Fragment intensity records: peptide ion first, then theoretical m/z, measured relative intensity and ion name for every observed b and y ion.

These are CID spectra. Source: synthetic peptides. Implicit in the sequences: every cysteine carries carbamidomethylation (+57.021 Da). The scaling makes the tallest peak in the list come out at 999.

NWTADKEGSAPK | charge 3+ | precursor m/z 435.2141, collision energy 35
• 147.113 / 23 (y1)
• 158.105 / 1 (y3 2+)
• 201.621 / 2 (y4 2+)
• 230.132 / 4 (y5 2+)
• 244.166 / 23 (y2)
• 301.130 / 180 (b2)
• 315.203 / 9 (y3)
• 358.672 / 13 (b6 2+)
• 358.701 / 13 (y7 2+)
• 402.177 / 30 (b3)
• 402.235 / 30 (y4)
• 416.214 / 26 (y8 2+)
• 451.704 / 173 (b8 2+)
• 451.733 / 173 (y9 2+)
• 459.256 / 29 (y5)
• 473.214 / 4 (b4)
• 502.256 / 999 (y10 2+)
• 530.738 / 20 (b10 2+)
• 579.265 / 26 (b11 2+)
• 588.241 / 18 (b5)
• 588.299 / 18 (y6)
• 595.296 / 81 (y11 2+)
• 716.336 / 4 (b6)
• 716.394 / 4 (y7)
• 831.421 / 1 (y8)
• 845.379 / 1 (b7)
• 989.432 / 1 (b9)
• 1003.505 / 1 (y10)
• 1060.469 / 1 (b10)

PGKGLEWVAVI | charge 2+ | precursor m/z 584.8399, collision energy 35
• 227.145 / 3 (b5 2+)
• 231.170 / 129 (y2)
• 283.176 / 83 (b3)
• 291.666 / 1 (b6 2+)
• 302.207 / 29 (y3)
• 340.198 / 24 (b4)
• 384.706 / 26 (b7 2+)
• 401.276 / 21 (y4)
• 434.240 / 147 (b8 2+)
• 453.282 / 209 (b5)
• 469.758 / 611 (b9 2+)
• 519.293 / 999 (b10 2+)
• 536.313 / 13 (y10 2+)
• 582.325 / 1 (b6)
• 587.355 / 3 (y5)
• 716.398 / 14 (y6)
• 768.404 / 175 (b7)
• 829.482 / 1 (y7)
• 867.472 / 386 (b8)
• 886.503 / 3 (y8)
• 938.509 / 498 (b9)
• 1014.598 / 6 (y9)
• 1037.578 / 112 (b10)
• 1071.620 / 9 (y10)

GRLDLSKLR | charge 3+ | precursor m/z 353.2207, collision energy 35
• 144.605 / 1 (y2 2+)
• 164.111 / 1 (b3 2+)
• 175.119 / 52 (y1)
• 208.653 / 33 (y3 2+)
• 214.130 / 13 (b2)
• 221.624 / 3 (b4 2+)
• 252.169 / 127 (y4 2+)
• 278.166 / 18 (b5 2+)
• 288.203 / 248 (y2)
• 308.711 / 999 (y5 2+)
• 321.682 / 22 (b6 2+)
• 327.214 / 14 (b3)
• 366.224 / 6 (y6 2+)
• 416.298 / 205 (y3)
• 422.766 / 22 (y7 2+)
• 442.241 / 747 (b4)
• 442.272 / 747 (b8 2+)
• 503.330 / 189 (y4)
• 555.325 / 105 (b5)
• 616.414 / 4 (y5)
• 642.357 / 66 (b6)
• 731.441 / 1 (y6)
• 770.452 / 3 (b7)

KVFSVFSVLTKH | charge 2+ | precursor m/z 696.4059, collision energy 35
• 228.171 / 40 (b2)
• 284.172 / 38 (y2)
• 375.239 / 62 (b3)
• 385.219 / 106 (y3)
• 398.224 / 8 (b7 2+)
• 416.240 / 27 (y7 2+)
• 462.271 / 48 (b4)
• 465.774 / 42 (y8 2+)
• 498.303 / 175 (y4)
• 504.300 / 20 (b9 2+)
• 509.290 / 53 (y9 2+)
• 561.340 / 268 (b5)
• 582.824 / 464 (y10 2+)
• 597.372 / 101 (y5)
• 632.358 / 344 (y11 2+)
• 684.404 / 255 (y6)
• 708.408 / 104 (b6)
• 795.440 / 126 (b7)
• 831.472 / 599 (y7)
• 894.508 / 296 (b8)
• 930.541 / 134 (y8)
• 1007.592 / 377 (b9)
• 1017.573 / 257 (y9)
• 1108.640 / 386 (b10)
• 1164.641 / 440 (y10)
• 1236.735 / 999 (b11)
• 1263.710 / 124 (y11)

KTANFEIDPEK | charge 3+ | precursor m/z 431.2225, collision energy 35
• 147.113 / 11 (y1)
• 151.097 / 1 (b3 2+)
• 187.108 / 14 (y3 2+)
• 208.119 / 3 (b4 2+)
• 230.150 / 21 (b2)
• 244.621 / 54 (y4 2+)
• 276.155 / 7 (y2)
• 281.653 / 28 (b5 2+)
• 301.163 / 276 (y5 2+)
• 301.187 / 276 (b3)
• 346.174 / 793 (b6 2+)
• 365.685 / 42 (y6 2+)
• 373.208 / 193 (y3)
• 402.716 / 216 (b7 2+)
• 415.230 / 167 (b4)
• 439.219 / 47 (y7 2+)
• 460.230 / 87 (b8 2+)
• 488.235 / 453 (y4)
• 496.240 / 13 (y8 2+)
• 508.756 / 6 (b9 2+)
• 531.759 / 3 (y9 2+)
• 562.298 / 226 (b5)
• 573.277 / 47 (b10 2+)
• 601.319 / 999 (y5)
• 691.341 / 255 (b6)
• 730.362 / 87 (y6)
• 804.425 / 14 (b7)
• 919.452 / 6 (b8)
• 1016.505 / 1 (b9)

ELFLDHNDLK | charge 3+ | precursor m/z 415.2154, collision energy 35
• 130.602 / 1 (y2 2+)
• 147.113 / 2 (y1)
• 188.116 / 1 (y3 2+)
• 243.134 / 6 (b2)
• 245.137 / 1 (y4 2+)
• 260.197 / 88 (y2)
• 371.180 / 842 (y6 2+)
• 375.224 / 2 (y3)
• 378.190 / 1 (b6 2+)
• 390.202 / 1 (b3)
• 427.722 / 999 (y7 2+)
• 435.211 / 1 (b7 2+)
• 489.267 / 3 (y4)
• 492.725 / 33 (b8 2+)
• 501.256 / 637 (y8 2+)
• 557.798 / 2 (y9 2+)
• 618.313 / 1 (b5)
• 626.326 / 3 (y5)
• 741.353 / 2 (y6)
• 869.415 / 1 (b7)
• 984.442 / 1 (b8)